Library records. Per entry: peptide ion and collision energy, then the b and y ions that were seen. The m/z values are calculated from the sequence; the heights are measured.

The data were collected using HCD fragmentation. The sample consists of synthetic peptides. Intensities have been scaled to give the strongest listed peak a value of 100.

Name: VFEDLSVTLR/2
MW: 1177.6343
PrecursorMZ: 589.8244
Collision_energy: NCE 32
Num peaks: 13
175.119 28 y1
247.144 25 b2
288.203 16 y2
376.187 5 b3
389.251 9 y3
466.756 3 y8(2+)
488.319 22 y4
491.214 6 b4
575.351 36 y5
688.435 55 y6
803.462 41 y7
932.505 100 y8
1079.573 20 y9

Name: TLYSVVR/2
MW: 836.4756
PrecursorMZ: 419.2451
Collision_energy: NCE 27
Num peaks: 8
175.119 5 y1
215.139 19 b2
274.187 2 y2
312.179 2 y5(2+)
373.256 4 y3
460.288 23 y4
623.351 100 y5
736.435 4 y6

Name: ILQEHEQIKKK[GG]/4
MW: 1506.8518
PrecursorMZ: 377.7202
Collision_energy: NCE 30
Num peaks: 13
227.175 20 b2
261.156 38 y1
389.251 26 y2
444.269 8 y6(2+)
465.597 42 y10(3+)
512.799 71 y7(2+)
517.346 44 y3
577.320 90 y8(2+)
630.430 16 y4
641.349 100 y9(2+)
758.488 9 y5
878.437 15 b7
887.531 26 y6

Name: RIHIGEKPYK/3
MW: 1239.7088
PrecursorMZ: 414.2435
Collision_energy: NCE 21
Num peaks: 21
147.113 12 y1
204.129 14 b3(2+)
260.671 14 b4(2+)
270.192 3 b2
289.182 10 b5(2+)
310.176 2 y2
353.703 6 b6(2+)
361.198 6 y6(2+)
407.251 100 b3
417.740 59 y7(2+)
466.277 5 b8(2+)
486.269 2 y8(2+)
520.335 4 b4
535.324 6 y4
542.811 1 y9(2+)
547.809 37 b9(2+)
577.357 1 b5
664.366 6 y5
706.399 5 b6
721.388 46 y6
834.472 11 y7

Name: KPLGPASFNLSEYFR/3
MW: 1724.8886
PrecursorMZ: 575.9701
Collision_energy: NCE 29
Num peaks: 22
175.119 6 y1
226.155 3 b2
322.187 7 y2
326.195 1 b7(2+)
339.239 4 b3
351.166 3 y5(2+)
396.261 4 b4
399.729 2 b8(2+)
407.708 2 y6(2+)
456.751 7 b9(2+)
485.251 30 y3
513.293 7 b10(2+)
556.809 2 b11(2+)
614.293 43 y4
651.382 23 b7
701.325 100 y5
798.451 17 b8
814.409 22 y6
912.494 37 b9
928.452 16 y7
1025.578 5 b10
1112.610 1 b11

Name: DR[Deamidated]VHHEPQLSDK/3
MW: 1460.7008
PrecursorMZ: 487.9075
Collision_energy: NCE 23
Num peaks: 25
147.113 15 y1
262.140 3 y2
273.119 19 b2
323.656 4 b5(2+)
344.187 55 y6(2+)
349.172 8 y3
372.188 5 b3
388.178 29 b6(2+)
408.709 2 y7(2+)
436.704 4 b7(2+)
462.256 17 y4
477.238 33 y8(2+)
500.733 15 b8(2+)
509.247 5 b4
545.767 54 y9(2+)
557.275 5 b9(2+)
590.314 4 y5
595.302 100 y10(2+)
600.791 4 b10(2+)
646.306 8 b5
658.305 18 b11(2+)
687.367 44 y6
775.348 11 b6
816.410 5 y7
953.469 8 y8

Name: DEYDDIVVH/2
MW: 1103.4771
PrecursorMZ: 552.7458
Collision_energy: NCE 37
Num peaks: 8
156.077 100 y1
245.077 34 b2
255.145 49 y2
354.214 16 y3
467.298 6 y4
582.325 7 y5
697.352 9 y6
860.415 4 y7

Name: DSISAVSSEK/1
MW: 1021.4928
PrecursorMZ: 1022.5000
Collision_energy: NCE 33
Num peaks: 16
147.113 10 y1
203.066 4 b2
276.155 12 y2
316.150 11 b3
363.187 31 y3
403.182 16 b4
450.219 100 y4
474.219 23 b5
549.288 41 y5
573.288 17 b6
620.325 25 y6
660.320 5 b7
707.357 30 y7
747.352 4 b8
820.441 5 y8
907.473 14 y9

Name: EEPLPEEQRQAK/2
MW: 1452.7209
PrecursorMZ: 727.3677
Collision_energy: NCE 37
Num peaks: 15
147.113 3 y1
218.150 2 y2
259.092 28 b2
356.145 10 b3
444.730 2 y7(2+)
493.257 54 y8(2+)
502.310 2 y4
549.799 5 y9(2+)
598.325 8 y10(2+)
630.368 12 y5
759.411 11 y6
888.453 10 y7
985.506 100 y8
1098.590 7 y9
1195.643 17 y10

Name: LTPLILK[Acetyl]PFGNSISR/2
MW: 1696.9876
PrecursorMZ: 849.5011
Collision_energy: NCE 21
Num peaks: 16
215.139 2 b2
262.151 1 y2
425.276 5 b4
538.360 13 b5
633.331 2 y6
637.367 2 y11(2+)
651.444 10 b6
742.435 100 y13(2+)
780.400 1 y7
792.959 3 y14(2+)
821.549 33 b7
877.453 66 y8
1047.558 18 y9
1160.642 21 y10
1273.726 7 y11
1483.863 2 y13

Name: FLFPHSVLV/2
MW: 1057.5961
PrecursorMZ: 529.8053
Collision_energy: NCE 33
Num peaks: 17
118.086 44 y1
231.170 47 y2
261.160 100 b2
321.674 4 b5(2+)
365.190 16 b6(2+)
399.729 2 y7(2+)
408.228 4 b3
414.724 3 b7(2+)
417.271 2 y4
554.330 67 y5
642.340 7 b5
651.382 62 y6
729.372 19 b6
798.451 67 y7
828.440 36 b7
911.535 8 y8
941.524 12 b8

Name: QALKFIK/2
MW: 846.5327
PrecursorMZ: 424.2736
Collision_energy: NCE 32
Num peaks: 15
147.113 100 y1
200.103 9 b2
260.197 30 y2
268.184 1 y4(2+)
313.187 5 b3
324.726 9 y5(2+)
351.221 2 b6(2+)
360.244 6 y6(2+)
407.265 48 y3
441.282 2 b4
535.360 31 y4
588.350 5 b5
648.444 30 y5
701.434 7 b6
719.481 14 y6

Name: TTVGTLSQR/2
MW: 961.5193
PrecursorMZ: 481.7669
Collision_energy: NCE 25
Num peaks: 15
203.103 36 b2
302.171 2 b3
302.674 1 y5(2+)
303.178 3 y2
359.193 3 b4
380.719 13 y7(2+)
390.210 15 y3
431.243 3 y8(2+)
460.240 2 b5
503.294 16 y4
604.341 16 y5
660.356 3 b7
661.363 100 y6
760.431 75 y7
861.479 2 y8